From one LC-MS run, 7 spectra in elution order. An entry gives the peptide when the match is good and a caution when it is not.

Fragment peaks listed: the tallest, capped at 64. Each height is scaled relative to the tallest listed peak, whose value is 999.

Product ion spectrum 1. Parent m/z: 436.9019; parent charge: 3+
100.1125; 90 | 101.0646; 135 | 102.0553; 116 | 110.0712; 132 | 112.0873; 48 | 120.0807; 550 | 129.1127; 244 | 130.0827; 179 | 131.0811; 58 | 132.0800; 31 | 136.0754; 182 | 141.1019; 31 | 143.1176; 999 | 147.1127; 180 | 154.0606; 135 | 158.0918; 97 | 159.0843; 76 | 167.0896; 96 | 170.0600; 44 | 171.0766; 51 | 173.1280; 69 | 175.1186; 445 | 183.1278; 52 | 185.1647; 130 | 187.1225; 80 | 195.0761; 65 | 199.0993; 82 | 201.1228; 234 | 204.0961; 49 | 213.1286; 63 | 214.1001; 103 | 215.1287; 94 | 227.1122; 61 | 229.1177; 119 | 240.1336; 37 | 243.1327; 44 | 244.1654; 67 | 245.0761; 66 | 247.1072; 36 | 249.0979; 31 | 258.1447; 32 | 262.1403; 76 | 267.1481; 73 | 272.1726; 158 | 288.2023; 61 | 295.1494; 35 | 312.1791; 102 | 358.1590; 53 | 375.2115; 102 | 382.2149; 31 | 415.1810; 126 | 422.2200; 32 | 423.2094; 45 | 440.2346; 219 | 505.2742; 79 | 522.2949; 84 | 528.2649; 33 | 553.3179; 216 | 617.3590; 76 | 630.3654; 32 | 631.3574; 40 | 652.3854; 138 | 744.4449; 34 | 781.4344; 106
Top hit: (cam)-LEDLEVIQHR
ID confidence: 70%
Close rivals: other (prob. 30%)
Precursor neutral mass: 1307.684 Da
Fragment matches: 175.1186: y1 | 312.1791: y2 | 440.2346: y3 | 553.3179: y4 | 652.3854: y5 | 781.4344: y6 | 505.2742: y8++ | 415.1810: b3 | 528.2649: b4 | 158.0918: y1-NH3 | 295.1494: y2-NH3 | 423.2094: y3-NH3 | 382.2149: y6-H2O++ | 143.1176: a1 | 358.1590: internal EDL | 102.0553: E immonium | 110.0712: H immonium | 112.0873: R-NH3 immonium | 129.1127: R immonium

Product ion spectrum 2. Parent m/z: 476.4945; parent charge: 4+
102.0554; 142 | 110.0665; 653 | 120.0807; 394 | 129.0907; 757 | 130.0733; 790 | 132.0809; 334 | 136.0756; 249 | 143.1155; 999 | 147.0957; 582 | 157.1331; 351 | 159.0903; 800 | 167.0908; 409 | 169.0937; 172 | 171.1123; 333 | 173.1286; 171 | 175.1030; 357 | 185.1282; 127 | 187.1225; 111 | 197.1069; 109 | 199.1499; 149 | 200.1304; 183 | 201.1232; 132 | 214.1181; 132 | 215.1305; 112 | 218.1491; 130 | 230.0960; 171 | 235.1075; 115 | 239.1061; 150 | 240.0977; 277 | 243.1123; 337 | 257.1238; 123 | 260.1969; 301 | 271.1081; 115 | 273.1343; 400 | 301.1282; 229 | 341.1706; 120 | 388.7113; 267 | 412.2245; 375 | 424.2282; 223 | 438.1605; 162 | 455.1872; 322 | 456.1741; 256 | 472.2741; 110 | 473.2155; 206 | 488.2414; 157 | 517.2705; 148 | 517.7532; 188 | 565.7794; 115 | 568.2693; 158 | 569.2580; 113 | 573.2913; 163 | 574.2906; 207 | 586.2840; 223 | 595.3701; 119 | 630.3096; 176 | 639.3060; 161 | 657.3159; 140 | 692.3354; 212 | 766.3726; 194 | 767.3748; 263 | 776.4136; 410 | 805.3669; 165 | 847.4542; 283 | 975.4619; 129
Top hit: QQTDIAVNWAGGLHH(cam)AK
ID confidence: 80%
Close rivals: QQTDIAVNWAGGLH(cam)HAK (prob. 5%); other (prob. 15%)
Protein's organism: Homo sapiens; Precursor neutral mass: 1901.949 Da
Fragment matches under the best match: 218.1491: y2 | 412.2245: y3 | 776.4136: y7 | 388.7113: y7++ | 847.4542: y8 | 424.2282: y8++ | 517.2705: y9++ | 574.2906: y10++ | 257.1238: b2 | 586.2840: b5 | 657.3159: b6 | 201.1232: y2-NH3 | 565.7794: y10-NH3++ | 240.0977: b2-NH3 | 455.1872: b4-H2O | 456.1741: b4-NH3 | 568.2693: b5-H2O | 569.2580: b5-NH3 | 639.3060: b6-H2O | 159.0903: W immonium

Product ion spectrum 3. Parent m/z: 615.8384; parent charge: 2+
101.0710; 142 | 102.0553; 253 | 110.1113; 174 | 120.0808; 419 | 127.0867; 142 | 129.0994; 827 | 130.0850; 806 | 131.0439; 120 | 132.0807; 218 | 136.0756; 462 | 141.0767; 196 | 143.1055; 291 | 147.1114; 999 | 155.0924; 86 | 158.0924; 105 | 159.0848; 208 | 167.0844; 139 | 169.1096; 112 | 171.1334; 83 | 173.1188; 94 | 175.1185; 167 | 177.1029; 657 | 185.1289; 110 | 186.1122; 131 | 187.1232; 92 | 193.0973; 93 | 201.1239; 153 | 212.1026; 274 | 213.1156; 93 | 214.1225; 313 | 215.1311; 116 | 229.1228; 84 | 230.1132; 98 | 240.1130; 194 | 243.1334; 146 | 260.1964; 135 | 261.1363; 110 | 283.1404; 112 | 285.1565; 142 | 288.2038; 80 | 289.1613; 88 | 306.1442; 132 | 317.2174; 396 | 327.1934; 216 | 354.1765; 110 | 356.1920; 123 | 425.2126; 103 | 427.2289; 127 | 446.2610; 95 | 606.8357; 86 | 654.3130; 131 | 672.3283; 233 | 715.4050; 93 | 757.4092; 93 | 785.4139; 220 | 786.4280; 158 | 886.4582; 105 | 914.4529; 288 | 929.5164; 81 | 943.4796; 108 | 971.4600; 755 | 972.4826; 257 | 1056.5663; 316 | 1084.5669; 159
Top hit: RDE(cam)LTLEGIK
ID confidence: 25%
Close rivals: (cam)-RDELTLEGIK (prob. 20%); RD(cam)ELTLEGIK (prob. 15%); other (prob. 40%)
Precursor neutral mass: 1229.662 Da
Fragment matches under the best match: 147.1114: y1 | 260.1964: y2 | 317.2174: y3 | 446.2610: y4 | 672.3283: b5 | 785.4139: b6 | 914.4529: b7 | 1084.5669: b9 | 130.0850: y1-NH3 | 1056.5663: y9-H2O | 654.3130: b5-H2O | 886.4582: a7 | 606.8357: p-H2O++ | 102.0553: E immonium

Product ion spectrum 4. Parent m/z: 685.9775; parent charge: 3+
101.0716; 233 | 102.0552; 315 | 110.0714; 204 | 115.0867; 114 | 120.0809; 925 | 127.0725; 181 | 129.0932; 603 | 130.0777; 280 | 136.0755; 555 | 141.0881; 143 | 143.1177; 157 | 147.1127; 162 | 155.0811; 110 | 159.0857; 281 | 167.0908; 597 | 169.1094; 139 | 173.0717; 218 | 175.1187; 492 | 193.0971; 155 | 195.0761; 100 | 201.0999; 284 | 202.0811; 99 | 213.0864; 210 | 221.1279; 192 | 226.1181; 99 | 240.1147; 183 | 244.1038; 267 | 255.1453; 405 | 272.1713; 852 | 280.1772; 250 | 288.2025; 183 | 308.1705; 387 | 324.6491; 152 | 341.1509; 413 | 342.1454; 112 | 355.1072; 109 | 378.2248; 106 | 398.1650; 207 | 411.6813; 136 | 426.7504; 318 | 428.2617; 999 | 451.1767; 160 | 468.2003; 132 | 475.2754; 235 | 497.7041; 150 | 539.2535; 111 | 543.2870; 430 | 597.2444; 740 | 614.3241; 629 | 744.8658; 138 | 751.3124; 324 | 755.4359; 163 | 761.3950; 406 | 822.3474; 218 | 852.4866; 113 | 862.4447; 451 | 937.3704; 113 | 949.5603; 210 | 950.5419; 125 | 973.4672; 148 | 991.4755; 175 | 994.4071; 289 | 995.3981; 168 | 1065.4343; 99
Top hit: H(cam)LC(cam)EPGADGAETFADGVPR
ID confidence: 45%
Close rivals: (cam)-HLC(cam)EPGADGAETFADGVPR (prob. 25%); other (prob. 30%)
Precursor neutral mass: 2054.911 Da
Fragment matches under the best match: 175.1187: y1 | 272.1713: y2 | 428.2617: y4 | 543.2870: y5 | 614.3241: y6 | 761.3950: y7 | 862.4447: y8 | 991.4755: y9 | 308.1705: b2 | 468.2003: b3 | 597.2444: b4 | 751.3124: b6 | 822.3474: b7 | 411.6813: b7++ | 937.3704: b8 | 994.4071: b9 | 497.7041: b9++ | 1065.4343: b10 | 255.1453: y2-NH3 | 973.4672: y9-H2O | 167.0908: a1 | 280.1772: a2 | 155.0811: internal PG | 226.1181: internal PGA | 398.1650: internal PGADG | 102.0552: E immonium | 110.0714: H immonium | 120.0809: F immonium

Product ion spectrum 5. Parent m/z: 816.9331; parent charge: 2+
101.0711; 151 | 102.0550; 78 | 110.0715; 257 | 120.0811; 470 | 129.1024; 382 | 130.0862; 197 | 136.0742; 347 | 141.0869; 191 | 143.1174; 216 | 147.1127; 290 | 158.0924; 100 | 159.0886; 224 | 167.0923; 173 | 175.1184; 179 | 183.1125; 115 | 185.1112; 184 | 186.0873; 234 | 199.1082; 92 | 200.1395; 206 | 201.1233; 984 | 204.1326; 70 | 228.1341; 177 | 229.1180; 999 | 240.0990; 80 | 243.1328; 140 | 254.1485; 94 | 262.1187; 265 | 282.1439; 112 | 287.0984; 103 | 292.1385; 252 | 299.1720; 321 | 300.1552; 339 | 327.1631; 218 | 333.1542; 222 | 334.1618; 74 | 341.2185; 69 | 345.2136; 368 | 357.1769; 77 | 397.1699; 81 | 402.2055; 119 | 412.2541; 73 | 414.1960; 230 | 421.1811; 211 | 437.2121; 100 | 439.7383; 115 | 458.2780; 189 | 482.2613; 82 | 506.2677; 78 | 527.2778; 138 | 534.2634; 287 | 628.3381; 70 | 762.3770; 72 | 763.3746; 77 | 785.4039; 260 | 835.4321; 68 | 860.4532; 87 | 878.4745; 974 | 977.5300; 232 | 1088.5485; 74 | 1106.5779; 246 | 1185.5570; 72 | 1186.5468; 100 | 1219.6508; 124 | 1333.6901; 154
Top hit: DLANLEVPH(cam)ELPTK
ID confidence: 60%
Close rivals: DLANLEVPHE(cam)LPTK (prob. 10%); other (prob. 30%)
Precursor neutral mass: 1631.852 Da
Fragment matches under the best match: 147.1127: y1 | 345.2136: y3 | 878.4745: y7 | 439.7383: y7++ | 977.5300: y8 | 1106.5779: y9 | 1219.6508: y10 | 1333.6901: y11 | 229.1180: b2 | 300.1552: b3 | 414.1960: b4 | 527.2778: b5 | 129.1024: y1-H2O | 130.0862: y1-NH3 | 860.4532: y7-H2O | 282.1439: b3-H2O | 397.1699: b4-NH3 | 835.4321: b8-NH3 | 201.1233: a2 | 158.0924: internal AN-CO | 186.0873: internal AN | 199.1082: internal PT | 200.1395: internal NL-CO | 228.1341: internal NL | 243.1328: internal LE | 292.1385: internal PH(cam) | 299.1720: internal LAN | 357.1769: internal NLE | 412.2541: internal LANL | 421.1811: internal PH(cam)E | 437.2121: internal H(cam)EL | 534.2634: internal PH(cam)EL | 102.0550: E immonium | 110.0715: H immonium

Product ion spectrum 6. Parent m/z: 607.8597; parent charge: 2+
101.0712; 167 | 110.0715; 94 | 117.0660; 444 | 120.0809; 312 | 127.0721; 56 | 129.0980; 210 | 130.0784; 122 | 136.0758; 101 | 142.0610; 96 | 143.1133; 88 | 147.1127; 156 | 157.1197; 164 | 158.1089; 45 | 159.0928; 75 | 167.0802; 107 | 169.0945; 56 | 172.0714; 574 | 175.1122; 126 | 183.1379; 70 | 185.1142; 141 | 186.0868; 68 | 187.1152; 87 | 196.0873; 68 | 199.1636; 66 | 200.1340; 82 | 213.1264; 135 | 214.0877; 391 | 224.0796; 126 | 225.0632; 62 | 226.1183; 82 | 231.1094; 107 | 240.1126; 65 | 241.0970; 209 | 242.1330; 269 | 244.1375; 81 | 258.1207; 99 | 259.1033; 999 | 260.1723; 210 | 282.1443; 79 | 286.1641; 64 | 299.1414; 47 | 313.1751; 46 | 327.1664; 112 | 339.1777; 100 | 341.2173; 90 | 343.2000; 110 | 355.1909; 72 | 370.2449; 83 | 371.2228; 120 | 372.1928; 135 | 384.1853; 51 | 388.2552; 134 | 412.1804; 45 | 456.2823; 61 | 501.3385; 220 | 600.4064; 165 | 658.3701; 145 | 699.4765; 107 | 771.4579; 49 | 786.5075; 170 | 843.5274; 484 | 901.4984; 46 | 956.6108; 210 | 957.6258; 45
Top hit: (cam)-SNLGSVVLQLK
ID confidence: 70%
Close rivals: other (prob. 30%)
Precursor neutral mass: 1213.705 Da
Fragment matches: 147.1127: y1 | 388.2552: y3 | 501.3385: y4 | 600.4064: y5 | 699.4765: y6 | 786.5075: y7 | 843.5274: y8 | 956.6108: y9 | 259.1033: b2 | 370.2449: y3-H2O | 412.1804: b4-NH3 | 117.0660: a1 | 231.1094: a2 | 341.2173: internal VLQ | 343.2000: internal GSVV | 101.0712: Q immonium

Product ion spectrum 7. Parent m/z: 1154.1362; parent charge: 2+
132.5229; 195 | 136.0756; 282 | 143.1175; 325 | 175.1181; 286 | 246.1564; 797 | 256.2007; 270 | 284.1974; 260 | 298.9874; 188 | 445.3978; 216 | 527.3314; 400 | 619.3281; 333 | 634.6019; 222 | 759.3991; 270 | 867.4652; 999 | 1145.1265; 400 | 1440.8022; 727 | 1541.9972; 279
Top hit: (cam)-LLSRPQDALEGVVLSPSLEAR
ID confidence: 40%
Close rivals: other (prob. 60%)
Precursor neutral mass: 2306.258 Da
Fragment matches: 175.1181: y1 | 246.1564: y2 | 759.3991: y7 | 1440.8022: y14 | 284.1974: b2 | 527.3314: b4 | 867.4652: b7 | 619.3281: b11++ | 143.1175: a1 | 256.2007: a2 | 1145.1265: p-H2O++

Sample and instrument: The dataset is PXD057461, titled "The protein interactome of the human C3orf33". The sample was sourced from Homo sapiens. The study maps the protein interaction partners of the poorly characterised human protein C3orf33. U2OS cells stably expressing C3orf33 with an N-terminal or C-terminal 3xFlag tag were used for anti-Flag affinity purification followed by mass spectrometry. Experimental condition: strain: U2OS; material: cells; genotype: stable expression of 3xFlag-tagged C3orf33; treatment: anti-Flag affinity purification; medium: DMEM high glucose with 10% FBS; extract: anti-Flag bead eluate (3xFlag peptide competition). Cleavage enzyme: trypsin. Acquired on Q Exactive.